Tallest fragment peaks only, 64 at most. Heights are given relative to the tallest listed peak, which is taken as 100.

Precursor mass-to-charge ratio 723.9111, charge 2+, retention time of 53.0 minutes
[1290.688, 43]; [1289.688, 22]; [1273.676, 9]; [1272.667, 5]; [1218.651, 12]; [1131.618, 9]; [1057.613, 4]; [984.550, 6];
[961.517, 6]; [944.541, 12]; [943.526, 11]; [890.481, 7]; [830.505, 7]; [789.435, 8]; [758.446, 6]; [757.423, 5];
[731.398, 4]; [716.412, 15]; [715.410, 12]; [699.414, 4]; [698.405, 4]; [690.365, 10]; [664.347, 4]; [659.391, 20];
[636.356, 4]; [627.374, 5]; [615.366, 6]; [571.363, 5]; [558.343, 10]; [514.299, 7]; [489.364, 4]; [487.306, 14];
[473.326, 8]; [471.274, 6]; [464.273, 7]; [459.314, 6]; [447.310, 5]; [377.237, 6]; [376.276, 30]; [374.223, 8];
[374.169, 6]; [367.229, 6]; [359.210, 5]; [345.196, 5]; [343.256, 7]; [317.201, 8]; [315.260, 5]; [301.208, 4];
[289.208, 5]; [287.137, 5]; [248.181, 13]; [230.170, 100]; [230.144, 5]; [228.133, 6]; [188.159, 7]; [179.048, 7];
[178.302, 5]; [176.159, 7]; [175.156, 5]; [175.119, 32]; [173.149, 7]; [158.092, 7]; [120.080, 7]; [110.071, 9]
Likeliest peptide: [TMT6plex]-SGLAGTINLSER
Match probability: 99%
PTMs: a TMT 6/10/11-plex tag on the N-terminus; Molecular formula: C58[13C]4H108N17[15N]O21; Precursor mass error: +2.5 ppm; Intensity explained: 35%; Backbone bonds with an ion: 7 of 11
Ions assigned: {"y1": 175.119, "y6": 731.398, "b1": 317.201, "b2": 374.223, "b3": 487.306, "b4": 558.343, "b5": 615.366, "b6": 716.412, "y1-NH3": 158.092, "y2-NH3": 287.137, "y3-NH3": 374.169, "b6-H2O": 698.405, "a1": 289.208, "a3": 459.314, "whole tag": 230.170}

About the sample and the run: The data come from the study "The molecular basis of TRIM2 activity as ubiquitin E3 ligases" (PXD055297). The study's record names Homo sapiens and Mus musculus. Conditions of this sample: method: TMT isobaric labelling, high pH reversed-phase fractionation, nanoLC-MS/MS DDA; fraction: fraction 11. Digestion was done with trypsin. Fragmentation was carried out by HCD.